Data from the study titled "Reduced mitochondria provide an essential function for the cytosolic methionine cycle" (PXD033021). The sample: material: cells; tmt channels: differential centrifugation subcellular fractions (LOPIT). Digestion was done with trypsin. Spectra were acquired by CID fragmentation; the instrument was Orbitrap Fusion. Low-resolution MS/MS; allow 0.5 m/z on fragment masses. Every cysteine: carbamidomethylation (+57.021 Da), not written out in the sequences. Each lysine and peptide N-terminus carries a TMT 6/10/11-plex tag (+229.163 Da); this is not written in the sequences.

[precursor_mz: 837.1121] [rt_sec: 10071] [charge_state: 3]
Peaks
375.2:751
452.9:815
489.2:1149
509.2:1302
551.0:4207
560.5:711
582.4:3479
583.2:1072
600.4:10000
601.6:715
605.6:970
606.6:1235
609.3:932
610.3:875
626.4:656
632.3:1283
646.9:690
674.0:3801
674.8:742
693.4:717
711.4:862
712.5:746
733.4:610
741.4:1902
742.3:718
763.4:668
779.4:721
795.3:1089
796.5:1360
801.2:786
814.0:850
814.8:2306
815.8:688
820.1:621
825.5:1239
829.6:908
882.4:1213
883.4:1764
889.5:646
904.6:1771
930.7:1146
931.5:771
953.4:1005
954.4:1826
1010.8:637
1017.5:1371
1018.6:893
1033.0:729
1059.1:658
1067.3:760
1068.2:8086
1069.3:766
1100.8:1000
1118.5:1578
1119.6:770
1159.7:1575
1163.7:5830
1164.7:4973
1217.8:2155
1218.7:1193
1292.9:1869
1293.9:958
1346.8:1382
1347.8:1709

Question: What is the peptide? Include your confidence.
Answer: DPAIDYLTVEPLASYWATVR [99%]

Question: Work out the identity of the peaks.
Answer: y3 at 375.2, y5 at 632.3, y6 at 795.3, y7 at 882.4, y8 at 953.4, y10 at 1163.7, y10^2 at 582.4, y11^2 at 646.9, b4 at 626.4, b5 at 741.4, b6 at 904.6, b7 at 1017.5, b9 at 1217.8, b10 at 1346.8, b10^2 at 674.0, b13^2 at 814.8, b17^2 at 1068.2, b15-H2O^2 at 930.7, b17-H2O^2 at 1059.1, b8 or b18^2 at 1118.5, b5+i at 742.3, b7+i at 1018.6, y10+i at 1164.7, b9+i at 1218.7